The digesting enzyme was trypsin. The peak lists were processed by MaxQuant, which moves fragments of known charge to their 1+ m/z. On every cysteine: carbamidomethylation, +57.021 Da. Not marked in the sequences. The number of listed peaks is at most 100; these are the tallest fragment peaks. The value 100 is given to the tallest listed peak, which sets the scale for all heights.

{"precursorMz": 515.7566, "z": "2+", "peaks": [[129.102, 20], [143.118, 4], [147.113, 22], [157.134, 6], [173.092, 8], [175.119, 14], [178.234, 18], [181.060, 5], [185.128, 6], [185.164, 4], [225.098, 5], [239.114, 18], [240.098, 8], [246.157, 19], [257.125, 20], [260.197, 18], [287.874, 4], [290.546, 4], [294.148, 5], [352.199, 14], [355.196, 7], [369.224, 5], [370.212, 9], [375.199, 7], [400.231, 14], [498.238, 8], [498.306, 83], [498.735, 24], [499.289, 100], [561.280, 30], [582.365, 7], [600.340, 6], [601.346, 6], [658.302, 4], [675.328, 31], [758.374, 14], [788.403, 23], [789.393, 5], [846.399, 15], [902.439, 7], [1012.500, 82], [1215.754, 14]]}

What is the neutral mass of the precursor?
First m/z − 1.00728, then × 2: 1029.499 Da.

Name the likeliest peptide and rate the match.
QNLNWEAR
Match confidence: 99%
Other possibilities: none in contention

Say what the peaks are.
175.119 [y1]; 246.157 [y2]; 375.199 [y3]; 561.280 [y4]; 675.328 [y5]; 788.403 [y6]; 902.439 [y7]; 658.302 [y5-NH3]; 225.098 [b2-H2O]